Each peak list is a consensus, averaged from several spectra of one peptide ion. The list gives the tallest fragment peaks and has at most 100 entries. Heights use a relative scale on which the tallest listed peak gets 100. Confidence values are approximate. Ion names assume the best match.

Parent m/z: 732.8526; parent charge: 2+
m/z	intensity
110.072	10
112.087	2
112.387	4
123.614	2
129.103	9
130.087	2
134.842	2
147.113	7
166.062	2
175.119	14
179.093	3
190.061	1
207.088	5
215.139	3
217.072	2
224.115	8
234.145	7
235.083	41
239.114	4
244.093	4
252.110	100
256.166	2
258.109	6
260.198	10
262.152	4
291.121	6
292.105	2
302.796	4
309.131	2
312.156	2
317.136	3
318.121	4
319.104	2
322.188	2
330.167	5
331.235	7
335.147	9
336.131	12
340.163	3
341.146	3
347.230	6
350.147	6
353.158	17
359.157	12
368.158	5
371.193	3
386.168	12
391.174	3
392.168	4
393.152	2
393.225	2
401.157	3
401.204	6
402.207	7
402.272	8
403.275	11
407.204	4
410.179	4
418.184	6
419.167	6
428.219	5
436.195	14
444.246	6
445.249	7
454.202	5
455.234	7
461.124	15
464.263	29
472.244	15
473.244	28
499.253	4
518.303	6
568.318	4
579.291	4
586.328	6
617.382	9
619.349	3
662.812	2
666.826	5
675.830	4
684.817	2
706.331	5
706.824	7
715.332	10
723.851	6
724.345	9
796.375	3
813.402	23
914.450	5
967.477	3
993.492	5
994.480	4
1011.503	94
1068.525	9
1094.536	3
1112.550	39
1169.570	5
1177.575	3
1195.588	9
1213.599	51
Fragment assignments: 175.119 = y1 | 322.188 = y2 | 393.225 = y3 | 464.263 = y4 | 579.291 = y5 | 813.402 = y7 | 407.204 = y7++ | 914.450 = y8 | 1011.503 = y9 | 1112.550 = y10 | 1213.599 = y11 | 675.830 = y12++ | 252.110 = b2 | 353.158 = b3 | 454.202 = b4 | 796.375 = y7-NH3 | 993.492 = y9-H2O | 994.480 = y9-NH3 | 1094.536 = y10-H2O | 1195.588 = y11-H2O | 666.826 = y12-H2O++ | 235.083 = b2-NH3 | 335.147 = b3-H2O | 336.131 = b3-NH3 | 436.195 = b4-H2O | 224.115 = a2 | 723.851 = parent-H2O++ | 724.345 = parent-NH3++ | 239.114 = int(HT) | 258.109 = int(DAA) | 340.163 = int(HTT) | 350.147 = int(PHD) | 401.204 = int(TTPT) | 110.072 = imm. H | 112.087 = imm. R-NH3
First choice: NHTTPTPHDAAFR (almost certain, 99%)
Modified residues: none
Explained intensity: 60%
Bonds covered: 11 of 12
Order not fixed by the main ion series: P7-H8

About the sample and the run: Derived from Escherichia coli. The fragments were produced by HCD.